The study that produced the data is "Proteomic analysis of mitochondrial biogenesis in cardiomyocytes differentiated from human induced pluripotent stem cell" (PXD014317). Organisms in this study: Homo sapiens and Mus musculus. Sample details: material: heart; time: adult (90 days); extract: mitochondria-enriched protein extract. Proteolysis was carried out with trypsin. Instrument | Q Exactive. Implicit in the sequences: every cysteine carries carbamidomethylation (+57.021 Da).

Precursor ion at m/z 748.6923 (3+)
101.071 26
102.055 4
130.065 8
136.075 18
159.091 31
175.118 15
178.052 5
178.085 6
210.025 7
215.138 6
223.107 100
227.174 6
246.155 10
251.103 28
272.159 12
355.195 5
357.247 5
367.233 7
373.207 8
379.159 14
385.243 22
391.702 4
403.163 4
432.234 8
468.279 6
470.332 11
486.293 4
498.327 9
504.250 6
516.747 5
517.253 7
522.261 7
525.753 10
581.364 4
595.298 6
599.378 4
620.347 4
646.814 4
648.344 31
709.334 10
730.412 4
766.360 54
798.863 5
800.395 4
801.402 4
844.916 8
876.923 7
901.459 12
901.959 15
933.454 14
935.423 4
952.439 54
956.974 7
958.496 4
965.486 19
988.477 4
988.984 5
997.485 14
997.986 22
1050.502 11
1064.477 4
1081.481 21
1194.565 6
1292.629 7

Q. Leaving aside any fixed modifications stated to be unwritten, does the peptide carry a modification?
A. Yes, this peptide carries oxidation on M9.

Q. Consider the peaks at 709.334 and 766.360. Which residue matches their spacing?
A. The observed gap, 57.026, agrees with the residue mass of glycine (G), 57.021.

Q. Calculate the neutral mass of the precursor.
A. Using (m/z − 1.00728) × 3, the mass is 2243.055 Da.

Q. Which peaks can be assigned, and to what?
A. 175.118 is y_1 | 246.155 is y_2 | 432.234 is y_3 | 595.298 is y_4 | 709.334 is y_5 | 766.360 is y_6 | 952.439 is y_7 | 1081.481 is y_8 | 1194.565 is y_9 | 798.863 is y_13++ | 876.923 is y_14++ | 933.454 is y_15++ | 997.485 is y_16++ | 251.103 is b_2 | 379.159 is b_3 | 648.344 is b_5 | 1050.502 is b_9 | 525.753 is b_9++ | 1292.629 is b_11 | 646.814 is b_11++ | 844.916 is y_14-CH4SO++ | 901.459 is y_15-CH4SO++ | 965.486 is y_16-CH4SO++ | 988.477 is y_16-H2O++ | 516.747 is b_9-H2O++ | 223.107 is a_2 | 620.347 is a_5 | 403.163 is int(PGTM[Oxidation]) | 101.071 is imm(Q) | 102.055 is imm(E) | 136.075 is imm(Y) | 159.091 is imm(W) | 901.959 is y_15-CH4SO++ isotope | 988.984 is y_16-H2O++ isotope | 997.986 is y_16++ isotope

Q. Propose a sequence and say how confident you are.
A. SYQLRPGTM[Oxidation]IEWGNYWAR (0.98)